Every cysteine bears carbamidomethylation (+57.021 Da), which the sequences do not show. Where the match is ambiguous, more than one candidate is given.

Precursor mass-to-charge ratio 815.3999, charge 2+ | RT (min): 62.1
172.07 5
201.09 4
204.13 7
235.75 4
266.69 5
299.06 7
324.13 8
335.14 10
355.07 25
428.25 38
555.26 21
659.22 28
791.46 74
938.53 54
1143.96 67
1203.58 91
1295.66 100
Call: NGYNDQFFVDLLGK
Chance of being right: 90%
Formula: C75H108N18O23
Monoisotopic mass: 1628.7835 Da
Mass error: +1.1 ppm
Matched intensity: 46%
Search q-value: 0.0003
Precursor neutral mass: 1628.785 Da
Residues the ladder does not order: N1-G2, N4-Q6, F8-L12, G13-K14
Explained peaks: 204.13 is y2+, 791.46 is y7+, 938.53 is y8+, 1295.66 is y11+, 172.07 is b2+, 335.14 is b3+

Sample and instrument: enzyme=trypsin. Measured on Q Exactive.